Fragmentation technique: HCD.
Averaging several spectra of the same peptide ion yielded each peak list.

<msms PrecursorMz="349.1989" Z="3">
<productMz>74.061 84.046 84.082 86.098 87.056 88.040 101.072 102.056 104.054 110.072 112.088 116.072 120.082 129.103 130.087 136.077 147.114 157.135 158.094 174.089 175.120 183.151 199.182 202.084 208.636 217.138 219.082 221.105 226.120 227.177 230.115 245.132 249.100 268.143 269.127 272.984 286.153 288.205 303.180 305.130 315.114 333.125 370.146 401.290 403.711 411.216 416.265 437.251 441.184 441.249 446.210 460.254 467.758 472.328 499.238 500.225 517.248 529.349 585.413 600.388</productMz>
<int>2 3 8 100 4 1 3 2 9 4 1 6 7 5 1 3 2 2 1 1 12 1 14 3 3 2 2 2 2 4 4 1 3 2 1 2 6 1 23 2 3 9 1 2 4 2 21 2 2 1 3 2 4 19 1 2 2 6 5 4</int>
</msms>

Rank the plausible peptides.
NSMIALIQR
Chance of being right: 99%

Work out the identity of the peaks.
Imm-Q-NH3 84.046
Imm-L/I 86.098
a1 87.056
Imm-Q 101.072
Imm-M 104.054
Imm-R-NH3 112.088
y1-NH3 158.094
a2 174.089
y1 175.120
int LI-CO 199.182
b2 202.084
y3^2 208.636
int MI-CO 217.138
int SM 219.082
int LI 227.177
int MI 245.132
y2-NH3 286.153
y2 303.180
a3 305.130
b3-H2O 315.114
b3 333.125
y3 416.265
b4 446.210
b5-H2O 499.238
b5-NH3 500.225
b5 517.248
y4 529.349
y5 600.388

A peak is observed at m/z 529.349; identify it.
m/z 529.349: y4, the last 4 residues (LIQR), charge 1+.